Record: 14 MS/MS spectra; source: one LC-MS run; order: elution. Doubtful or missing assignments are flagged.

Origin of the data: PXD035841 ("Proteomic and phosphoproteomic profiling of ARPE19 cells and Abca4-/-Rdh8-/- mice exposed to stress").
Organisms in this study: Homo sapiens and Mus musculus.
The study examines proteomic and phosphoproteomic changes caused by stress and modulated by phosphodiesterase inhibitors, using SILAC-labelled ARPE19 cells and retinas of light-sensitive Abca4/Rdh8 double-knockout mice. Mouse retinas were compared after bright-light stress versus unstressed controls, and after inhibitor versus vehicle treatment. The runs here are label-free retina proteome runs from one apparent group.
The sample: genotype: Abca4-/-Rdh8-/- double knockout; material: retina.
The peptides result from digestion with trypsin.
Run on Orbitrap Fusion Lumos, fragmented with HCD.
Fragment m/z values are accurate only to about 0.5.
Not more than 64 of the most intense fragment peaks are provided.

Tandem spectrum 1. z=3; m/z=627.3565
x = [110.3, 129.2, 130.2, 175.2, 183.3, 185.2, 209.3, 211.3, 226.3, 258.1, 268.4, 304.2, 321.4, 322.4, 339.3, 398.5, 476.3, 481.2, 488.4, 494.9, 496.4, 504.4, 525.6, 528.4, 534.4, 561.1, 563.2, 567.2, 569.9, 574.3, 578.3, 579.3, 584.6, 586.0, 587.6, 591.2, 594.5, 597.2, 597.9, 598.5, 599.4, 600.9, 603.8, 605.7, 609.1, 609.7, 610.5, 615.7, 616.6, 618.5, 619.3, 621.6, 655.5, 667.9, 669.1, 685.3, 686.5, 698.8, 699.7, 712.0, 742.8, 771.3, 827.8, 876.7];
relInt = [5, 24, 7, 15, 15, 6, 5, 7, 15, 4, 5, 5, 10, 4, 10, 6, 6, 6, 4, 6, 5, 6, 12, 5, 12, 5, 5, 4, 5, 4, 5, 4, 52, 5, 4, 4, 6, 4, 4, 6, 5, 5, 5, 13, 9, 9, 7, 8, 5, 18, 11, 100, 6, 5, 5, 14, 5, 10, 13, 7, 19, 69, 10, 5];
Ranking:
#1 KPLGSSTAAPQRPIATQ[+0.9840]R | fairly high
Interpreted peaks:
  175.2 y_1
  304.2 y_2
  476.3 y_4
  534.4 y_9^2+
  569.9 y_10^2+
  605.7 y_11^2+
  699.7 y_13^2+
  771.3 y_15^2+
  827.8 y_16^2+
  876.7 y_17^2+
  584.6 y_17^3+
  226.3 b_2
  339.3 b_3
  525.6 y_9-H2O^2+
  321.4 b_3-H2O
  621.6 precursor-H2O^3+

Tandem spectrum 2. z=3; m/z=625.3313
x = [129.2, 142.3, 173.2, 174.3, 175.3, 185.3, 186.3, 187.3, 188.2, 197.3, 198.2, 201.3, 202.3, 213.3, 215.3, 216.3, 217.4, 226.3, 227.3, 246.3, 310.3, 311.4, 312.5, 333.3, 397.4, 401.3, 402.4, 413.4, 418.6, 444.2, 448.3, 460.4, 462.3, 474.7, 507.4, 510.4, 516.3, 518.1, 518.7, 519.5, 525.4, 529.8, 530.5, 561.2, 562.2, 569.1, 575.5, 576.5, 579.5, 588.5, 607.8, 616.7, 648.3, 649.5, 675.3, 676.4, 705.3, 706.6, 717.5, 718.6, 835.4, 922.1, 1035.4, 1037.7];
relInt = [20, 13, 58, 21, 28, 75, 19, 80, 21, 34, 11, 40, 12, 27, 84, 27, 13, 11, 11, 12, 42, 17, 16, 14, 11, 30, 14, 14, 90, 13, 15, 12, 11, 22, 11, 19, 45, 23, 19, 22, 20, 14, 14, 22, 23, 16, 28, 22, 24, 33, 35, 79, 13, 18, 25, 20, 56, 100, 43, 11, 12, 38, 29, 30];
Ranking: unknown

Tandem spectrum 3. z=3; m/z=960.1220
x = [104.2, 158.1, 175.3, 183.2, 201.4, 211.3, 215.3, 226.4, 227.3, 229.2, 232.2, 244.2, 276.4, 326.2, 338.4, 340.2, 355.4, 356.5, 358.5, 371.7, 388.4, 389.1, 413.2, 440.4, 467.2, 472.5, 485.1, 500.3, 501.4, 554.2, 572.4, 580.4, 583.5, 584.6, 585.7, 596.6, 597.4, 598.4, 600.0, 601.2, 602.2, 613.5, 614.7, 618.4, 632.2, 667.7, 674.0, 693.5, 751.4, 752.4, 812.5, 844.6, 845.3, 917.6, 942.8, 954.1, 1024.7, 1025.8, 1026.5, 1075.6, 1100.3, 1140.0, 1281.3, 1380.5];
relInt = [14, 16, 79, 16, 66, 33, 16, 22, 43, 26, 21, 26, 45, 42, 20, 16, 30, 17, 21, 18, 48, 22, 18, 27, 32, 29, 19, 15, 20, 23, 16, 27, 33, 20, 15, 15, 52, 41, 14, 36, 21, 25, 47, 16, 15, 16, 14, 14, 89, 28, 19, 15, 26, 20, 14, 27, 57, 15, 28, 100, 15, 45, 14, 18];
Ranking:
#1 EVENEQTPVSEPEEEKGSQPGPPVER isolated at M+1 | medium
#2 EVENEQTPVSEPEEEKGSQ[+0.9840]PGPPVER | very low
Interpreted peaks under the best match:
  175.3 y_1
  500.3 y_4
  597.4 y_5
  751.4 y_7
  440.4 y_8^2+
  618.4 y_17^3+
  1024.7 y_19^2+
  229.2 b_2
  601.2 b_5
  1026.5 b_9
  158.1 y_1-NH3
  580.4 y_5-NH3
  211.3 b_2-H2O
  340.2 b_3-H2O
  812.5 b_7-H2O
  201.4 a_2
  954.1 precursor-H2O^3+
  752.4 y_7 isotope

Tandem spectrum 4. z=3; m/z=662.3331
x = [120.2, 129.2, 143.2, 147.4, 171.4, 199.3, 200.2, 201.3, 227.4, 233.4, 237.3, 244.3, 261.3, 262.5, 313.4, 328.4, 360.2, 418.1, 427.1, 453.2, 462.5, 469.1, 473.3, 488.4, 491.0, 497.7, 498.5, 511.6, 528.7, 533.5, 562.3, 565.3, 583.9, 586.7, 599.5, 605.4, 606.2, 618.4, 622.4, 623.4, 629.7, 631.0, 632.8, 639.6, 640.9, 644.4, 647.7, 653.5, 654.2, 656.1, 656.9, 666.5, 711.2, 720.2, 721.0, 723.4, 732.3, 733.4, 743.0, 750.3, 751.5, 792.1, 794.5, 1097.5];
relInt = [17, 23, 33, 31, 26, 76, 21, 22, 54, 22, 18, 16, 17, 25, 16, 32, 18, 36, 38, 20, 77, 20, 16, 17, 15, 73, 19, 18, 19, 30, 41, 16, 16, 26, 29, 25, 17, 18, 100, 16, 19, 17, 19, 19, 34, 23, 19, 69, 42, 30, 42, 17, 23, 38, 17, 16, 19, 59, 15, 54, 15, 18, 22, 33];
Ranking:
#1 GIMGMFASKAAAKTQ[+0.9840]ETNK | very low
#2 GIMGMFASKAAAKTQETNK isolated at M+1 | very low
Interpreted peaks under the best match:
  147.4 y_1
  261.3 y_2
  491.0 y_4
  639.6 y_12^2+
  562.3 y_16^3+
  462.5 b_9^2+
  497.7 b_10^2+
  533.5 b_11^2+
  632.8 b_13^2+
  453.2 b_9-H2O^2+
  143.2 a_2
  120.2 immonium F

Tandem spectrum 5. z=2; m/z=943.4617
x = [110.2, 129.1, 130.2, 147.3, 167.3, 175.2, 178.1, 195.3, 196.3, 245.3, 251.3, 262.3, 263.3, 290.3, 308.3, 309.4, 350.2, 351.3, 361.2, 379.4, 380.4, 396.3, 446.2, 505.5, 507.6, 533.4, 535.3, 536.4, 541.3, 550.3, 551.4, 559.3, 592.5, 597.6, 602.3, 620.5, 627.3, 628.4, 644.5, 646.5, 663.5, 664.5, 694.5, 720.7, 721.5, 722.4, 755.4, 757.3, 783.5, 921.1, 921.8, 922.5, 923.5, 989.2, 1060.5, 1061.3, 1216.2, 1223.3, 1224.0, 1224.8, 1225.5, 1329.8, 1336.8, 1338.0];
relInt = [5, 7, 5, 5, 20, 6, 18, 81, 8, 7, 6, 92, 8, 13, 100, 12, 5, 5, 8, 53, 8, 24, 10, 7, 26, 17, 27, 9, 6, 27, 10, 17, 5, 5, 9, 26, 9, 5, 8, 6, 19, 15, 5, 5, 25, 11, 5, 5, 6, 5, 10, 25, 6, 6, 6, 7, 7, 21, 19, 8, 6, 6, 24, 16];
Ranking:
#1 GHLAK[+43.0058]IYAMHWGTDSR | fairly high
Interpreted peaks:
  175.2 y_1
  262.3 y_2
  535.3 y_5
  721.5 y_6
  1060.5 y_9
  1336.8 y_11
  195.3 b_2
  308.3 b_3
  379.4 b_4
  550.3 b_5
  663.5 b_6
  245.3 y_2-NH3
  178.1 b_2-NH3
  290.3 b_3-H2O
  361.2 b_4-H2O
  533.4 b_5-NH3
  646.5 b_6-NH3
  167.3 a_2
  110.2 immonium H
  380.4 b_4 isotope
  536.4 y_5 isotope
  551.4 b_5 isotope
  722.4 y_6 isotope

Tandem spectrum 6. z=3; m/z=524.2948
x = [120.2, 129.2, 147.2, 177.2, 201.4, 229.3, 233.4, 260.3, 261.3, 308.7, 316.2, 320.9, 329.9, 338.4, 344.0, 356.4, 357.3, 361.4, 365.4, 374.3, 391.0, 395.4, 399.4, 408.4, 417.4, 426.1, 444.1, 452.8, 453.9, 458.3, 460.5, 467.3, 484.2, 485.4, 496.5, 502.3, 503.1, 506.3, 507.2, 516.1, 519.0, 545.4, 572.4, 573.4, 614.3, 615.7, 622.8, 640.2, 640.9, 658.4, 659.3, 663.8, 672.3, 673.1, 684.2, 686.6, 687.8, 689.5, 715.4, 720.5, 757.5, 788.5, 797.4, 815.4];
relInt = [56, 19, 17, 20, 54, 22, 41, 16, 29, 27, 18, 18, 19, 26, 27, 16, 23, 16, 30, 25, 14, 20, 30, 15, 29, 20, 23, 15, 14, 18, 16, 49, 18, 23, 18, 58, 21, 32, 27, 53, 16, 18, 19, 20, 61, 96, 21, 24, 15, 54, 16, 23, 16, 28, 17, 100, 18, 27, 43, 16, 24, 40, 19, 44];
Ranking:
#1 TPKISMPDVNLNLK isolated at M+1 | high
Interpreted peaks:
  147.2 y_1
  260.3 y_2
  374.3 y_3
  815.4 y_7
  408.4 y_7^2+
  686.6 y_12^2+
  658.4 b_6
  329.9 b_6^2+
  485.4 b_9^2+
  659.3 b_6 isotope

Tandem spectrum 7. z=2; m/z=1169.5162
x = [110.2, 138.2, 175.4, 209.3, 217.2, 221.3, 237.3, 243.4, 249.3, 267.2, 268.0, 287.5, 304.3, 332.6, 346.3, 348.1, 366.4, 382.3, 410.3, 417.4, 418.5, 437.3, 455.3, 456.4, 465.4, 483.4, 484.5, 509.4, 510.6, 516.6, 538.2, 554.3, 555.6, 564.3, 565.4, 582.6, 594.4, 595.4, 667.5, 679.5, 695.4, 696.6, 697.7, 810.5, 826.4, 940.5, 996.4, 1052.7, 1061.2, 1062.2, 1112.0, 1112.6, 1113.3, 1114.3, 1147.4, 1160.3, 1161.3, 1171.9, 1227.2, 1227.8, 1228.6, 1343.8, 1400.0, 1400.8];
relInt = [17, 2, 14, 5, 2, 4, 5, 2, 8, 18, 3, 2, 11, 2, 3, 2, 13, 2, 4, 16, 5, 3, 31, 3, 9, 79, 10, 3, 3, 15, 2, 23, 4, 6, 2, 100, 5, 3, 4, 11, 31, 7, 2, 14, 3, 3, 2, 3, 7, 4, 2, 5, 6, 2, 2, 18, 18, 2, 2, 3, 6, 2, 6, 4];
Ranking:
#1 TDEHVIDQGDDGDNFYVIER isolated at M+1 | medium
Interpreted peaks:
  175.4 y_1
  304.3 y_2
  417.4 y_3
  516.6 y_4
  679.5 y_5
  826.4 y_6
  940.5 y_7
  1112.6 y_9
  1227.8 y_10
  1400.0 y_12
  1061.2 y_18^2+
  217.2 b_2
  346.3 b_3
  483.4 b_4
  582.6 b_5
  695.4 b_6
  810.5 b_7
  465.4 b_4-H2O
  564.3 b_5-H2O
  455.3 a_4
  554.3 a_5
  667.5 a_6
  1160.3 precursor-H2O^2+
  110.2 immonium H
  418.5 y_3 isotope
  484.5 b_4 isotope
  565.4 b_5-H2O isotope
  696.6 b_6 isotope
  1400.8 y_12 isotope

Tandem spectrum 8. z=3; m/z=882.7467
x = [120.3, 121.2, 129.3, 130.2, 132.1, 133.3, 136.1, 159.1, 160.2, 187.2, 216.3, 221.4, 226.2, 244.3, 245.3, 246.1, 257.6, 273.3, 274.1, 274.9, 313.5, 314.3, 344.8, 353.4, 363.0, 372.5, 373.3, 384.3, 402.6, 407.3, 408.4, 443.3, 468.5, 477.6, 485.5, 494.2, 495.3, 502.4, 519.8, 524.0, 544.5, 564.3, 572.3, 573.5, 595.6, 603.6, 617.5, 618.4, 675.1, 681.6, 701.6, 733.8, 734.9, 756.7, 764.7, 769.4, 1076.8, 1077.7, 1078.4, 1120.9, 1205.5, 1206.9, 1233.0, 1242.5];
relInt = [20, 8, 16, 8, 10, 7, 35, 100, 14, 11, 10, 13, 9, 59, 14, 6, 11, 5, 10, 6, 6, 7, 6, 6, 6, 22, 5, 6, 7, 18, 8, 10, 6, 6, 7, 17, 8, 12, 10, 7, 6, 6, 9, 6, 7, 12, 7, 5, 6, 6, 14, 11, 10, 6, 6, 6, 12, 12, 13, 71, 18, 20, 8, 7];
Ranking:
#1 YGWSADESGQVFIC[+57.0215]SQEESIKPK isolated at M+1 | medium
#2 YGWSADESGQVFIC[+57.0215]SQ[+0.9840]EESIKPK | very low
Interpreted peaks under the best match:
  244.3 y_2
  372.5 y_3
  485.5 y_4
  572.3 y_5
  701.6 y_6
  1205.5 y_10
  603.6 y_10^2+
  733.8 y_12^2+
  1076.8 y_19^2+
  221.4 b_2
  407.3 b_3
  494.2 b_4
  129.3 y_1-H2O
  226.2 y_2-H2O
  468.5 y_4-NH3
  120.3 immonium F
  136.1 immonium Y
  159.1 immonium W
  373.3 y_3 isotope

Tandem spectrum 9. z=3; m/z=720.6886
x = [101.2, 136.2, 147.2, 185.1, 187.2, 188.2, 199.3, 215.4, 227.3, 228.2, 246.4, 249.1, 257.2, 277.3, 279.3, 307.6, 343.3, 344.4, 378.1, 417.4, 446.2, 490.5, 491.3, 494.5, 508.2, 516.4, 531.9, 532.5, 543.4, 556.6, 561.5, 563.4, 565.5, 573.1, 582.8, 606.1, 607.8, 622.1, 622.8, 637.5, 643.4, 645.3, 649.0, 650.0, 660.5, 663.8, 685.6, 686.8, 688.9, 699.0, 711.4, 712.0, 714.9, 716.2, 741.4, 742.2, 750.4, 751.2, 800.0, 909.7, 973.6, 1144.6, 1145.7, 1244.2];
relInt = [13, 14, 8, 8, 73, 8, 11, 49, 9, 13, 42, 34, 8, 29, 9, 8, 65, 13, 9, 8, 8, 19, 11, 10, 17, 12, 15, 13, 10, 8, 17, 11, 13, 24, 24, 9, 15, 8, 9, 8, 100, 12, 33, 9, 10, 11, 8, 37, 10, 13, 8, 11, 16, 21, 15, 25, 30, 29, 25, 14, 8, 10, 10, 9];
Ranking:
#1 DVQFAVQQVLQEEHFDAR isolated at M+1 | low
#2 DVQFAVQQVLQ[+0.9840]EEHFDAR | very low
#3 DVQFAVQQ[+0.9840]VLQEEHFDAR | very low
Interpreted peaks under the best match:
  246.4 y_2
  645.3 y_5
  516.4 y_8^2+
  1144.6 y_9
  573.1 y_9^2+
  622.8 y_10^2+
  686.8 y_11^2+
  750.4 y_12^2+
  800.0 y_13^2+
  215.4 b_2
  343.3 b_3
  490.5 b_4
  561.5 b_5
  660.5 b_6
  228.2 y_2-H2O
  543.4 b_5-H2O
  187.2 a_2
  508.2 y_4 or b_9^2+
  643.4 b_6-NH3 or y_16-H2O^3+

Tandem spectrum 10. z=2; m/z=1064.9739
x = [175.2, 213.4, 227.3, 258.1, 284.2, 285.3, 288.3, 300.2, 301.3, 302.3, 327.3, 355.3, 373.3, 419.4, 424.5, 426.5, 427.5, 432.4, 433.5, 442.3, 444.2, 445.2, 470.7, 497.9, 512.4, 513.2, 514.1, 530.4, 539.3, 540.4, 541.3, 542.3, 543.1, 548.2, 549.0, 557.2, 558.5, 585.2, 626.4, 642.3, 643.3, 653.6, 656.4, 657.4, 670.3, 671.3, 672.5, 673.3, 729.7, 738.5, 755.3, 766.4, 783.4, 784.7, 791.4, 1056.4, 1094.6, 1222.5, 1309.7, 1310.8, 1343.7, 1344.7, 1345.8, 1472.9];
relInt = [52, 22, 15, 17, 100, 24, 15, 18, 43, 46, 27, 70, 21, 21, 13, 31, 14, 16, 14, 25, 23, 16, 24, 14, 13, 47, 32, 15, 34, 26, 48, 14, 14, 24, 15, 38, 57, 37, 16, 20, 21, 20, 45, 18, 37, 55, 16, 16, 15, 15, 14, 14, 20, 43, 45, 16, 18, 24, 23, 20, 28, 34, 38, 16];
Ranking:
#1 APDAWDYSQGFVNEEMIR isolated at M+1 | fairly high
Interpreted peaks:
  175.2 y_1
  288.3 y_2
  419.4 y_3
  791.4 y_6
  1094.6 y_9
  1309.7 y_11
  1472.9 y_12
  284.2 b_3
  355.3 b_4
  541.3 b_5
  656.4 b_6
  530.4 y_4-H2O
  327.3 a_4
  548.2 y_9^2+ or y_4
  542.3 b_5 isotope
  657.4 b_6 isotope
  1310.8 y_11 isotope

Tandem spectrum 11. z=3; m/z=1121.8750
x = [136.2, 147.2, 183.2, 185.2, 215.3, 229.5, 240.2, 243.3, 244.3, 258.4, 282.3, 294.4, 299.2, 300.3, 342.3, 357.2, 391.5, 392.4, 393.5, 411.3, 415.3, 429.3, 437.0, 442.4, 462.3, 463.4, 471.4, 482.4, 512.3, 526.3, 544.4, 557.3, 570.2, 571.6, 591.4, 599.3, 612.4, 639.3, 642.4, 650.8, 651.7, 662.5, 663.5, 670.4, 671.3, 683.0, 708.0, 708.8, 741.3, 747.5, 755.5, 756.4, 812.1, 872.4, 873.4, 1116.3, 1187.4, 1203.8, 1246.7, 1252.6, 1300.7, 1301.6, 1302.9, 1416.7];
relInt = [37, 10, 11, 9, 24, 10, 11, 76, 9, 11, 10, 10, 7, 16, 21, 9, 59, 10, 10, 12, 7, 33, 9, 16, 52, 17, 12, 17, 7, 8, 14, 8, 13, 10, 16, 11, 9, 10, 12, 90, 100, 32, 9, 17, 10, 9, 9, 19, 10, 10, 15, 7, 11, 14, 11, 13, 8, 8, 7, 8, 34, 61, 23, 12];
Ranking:
#1 IEVEQALAHPYLEQYYDPSDEPIAEAPFK isolated at M+1 | medium
#2 IEVEQALAHPYLEQ[+0.9840]YYDPSDEPIAEAPFK | very low
Interpreted peaks under the best match:
  147.2 y_1
  294.4 y_2
  391.5 y_3
  462.3 y_4
  591.4 y_5
  662.5 y_6
  437.0 y_8^2+
  1203.8 y_11
  1300.7 y_12
  650.8 y_12^2+
  243.3 b_2
  342.3 b_3
  471.4 b_4
  599.3 b_5
  670.4 b_6
  683.0 b_12^2+
  747.5 b_13^2+
  215.3 a_2
  755.5 a_7
  136.2 immonium Y
  392.4 y_3 isotope
  463.4 y_4 isotope
  663.5 y_6 isotope

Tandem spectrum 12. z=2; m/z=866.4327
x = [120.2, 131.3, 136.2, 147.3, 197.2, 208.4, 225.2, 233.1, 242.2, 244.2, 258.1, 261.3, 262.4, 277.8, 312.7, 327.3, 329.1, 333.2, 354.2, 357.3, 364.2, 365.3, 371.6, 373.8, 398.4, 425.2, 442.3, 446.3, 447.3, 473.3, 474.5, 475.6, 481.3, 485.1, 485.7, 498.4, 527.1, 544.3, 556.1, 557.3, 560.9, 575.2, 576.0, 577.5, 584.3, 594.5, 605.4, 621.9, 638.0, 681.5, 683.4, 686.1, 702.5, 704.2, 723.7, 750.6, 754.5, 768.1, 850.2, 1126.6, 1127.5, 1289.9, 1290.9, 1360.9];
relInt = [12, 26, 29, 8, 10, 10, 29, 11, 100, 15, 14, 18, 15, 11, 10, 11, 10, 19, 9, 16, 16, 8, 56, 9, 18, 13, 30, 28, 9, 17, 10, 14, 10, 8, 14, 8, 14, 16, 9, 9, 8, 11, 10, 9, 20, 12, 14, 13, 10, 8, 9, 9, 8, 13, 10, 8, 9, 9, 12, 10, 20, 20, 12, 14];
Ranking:
#1 LQEAYYIFQELADK isolated at M+1 | medium
#2 LQEAYYIFQ[+0.9840]ELADK | very low
Interpreted peaks under the best match:
  147.3 y_1
  333.2 y_3
  446.3 y_4
  575.2 y_5
  1126.6 y_9
  1289.9 y_10
  1360.9 y_11
  242.2 b_2
  371.6 b_3
  442.3 b_4
  605.4 b_5
  225.2 b_2-NH3
  354.2 b_3-NH3
  750.6 b_6-H2O
  577.5 a_5
  120.2 immonium F
  136.2 immonium Y
  447.3 y_4 isotope
  1290.9 y_10 isotope

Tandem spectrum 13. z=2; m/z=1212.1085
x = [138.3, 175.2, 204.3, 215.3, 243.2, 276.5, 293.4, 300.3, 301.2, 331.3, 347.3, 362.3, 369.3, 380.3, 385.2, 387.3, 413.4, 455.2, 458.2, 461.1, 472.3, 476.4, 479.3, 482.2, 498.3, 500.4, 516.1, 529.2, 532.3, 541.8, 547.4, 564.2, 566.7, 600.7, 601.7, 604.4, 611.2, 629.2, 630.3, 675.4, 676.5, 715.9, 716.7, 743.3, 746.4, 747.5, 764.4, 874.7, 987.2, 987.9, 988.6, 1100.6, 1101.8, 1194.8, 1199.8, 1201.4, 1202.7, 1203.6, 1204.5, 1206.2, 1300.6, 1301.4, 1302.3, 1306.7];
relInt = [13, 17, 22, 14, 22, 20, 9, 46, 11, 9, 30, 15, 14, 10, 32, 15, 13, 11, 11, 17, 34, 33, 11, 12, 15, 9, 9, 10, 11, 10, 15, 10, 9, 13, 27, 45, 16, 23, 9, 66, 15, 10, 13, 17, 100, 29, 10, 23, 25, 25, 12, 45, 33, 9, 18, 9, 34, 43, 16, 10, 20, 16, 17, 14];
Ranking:
#1 LEGLSENTDYTVLLQAAQEATR isolated at M+1 | fairly high
Interpreted peaks:
  175.2 y_1
  347.3 y_3
  476.4 y_4
  604.4 y_5
  675.4 y_6
  746.4 y_7
  874.7 y_8
  1100.6 y_10
  1199.8 y_11
  600.7 y_11^2+
  1300.6 y_12
  243.2 b_2
  300.3 b_3
  413.4 b_4
  500.4 b_5
  629.2 b_6
  743.3 b_7
  458.2 y_4-H2O
  482.2 b_5-H2O
  215.3 a_2
  472.3 a_5
  1202.7 precursor-H2O^2+
  1203.6 precursor-NH3^2+
  630.3 b_6 isotope
  676.5 y_6 isotope
  747.5 y_7 isotope
  1101.8 y_10 isotope

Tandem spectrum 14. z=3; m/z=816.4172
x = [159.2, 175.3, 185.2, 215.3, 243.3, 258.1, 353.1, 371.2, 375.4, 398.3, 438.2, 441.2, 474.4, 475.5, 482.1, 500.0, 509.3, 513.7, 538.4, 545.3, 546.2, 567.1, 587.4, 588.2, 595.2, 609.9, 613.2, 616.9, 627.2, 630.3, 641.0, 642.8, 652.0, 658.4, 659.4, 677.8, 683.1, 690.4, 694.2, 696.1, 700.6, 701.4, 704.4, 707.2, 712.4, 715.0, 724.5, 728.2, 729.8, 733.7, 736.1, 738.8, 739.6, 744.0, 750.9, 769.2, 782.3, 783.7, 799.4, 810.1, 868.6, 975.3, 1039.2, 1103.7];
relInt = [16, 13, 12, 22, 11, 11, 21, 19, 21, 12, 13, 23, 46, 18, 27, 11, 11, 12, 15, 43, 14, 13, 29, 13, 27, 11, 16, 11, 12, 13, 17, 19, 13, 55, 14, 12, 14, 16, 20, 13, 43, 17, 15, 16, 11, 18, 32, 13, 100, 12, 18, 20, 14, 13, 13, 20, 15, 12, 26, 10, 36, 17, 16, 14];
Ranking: unidentified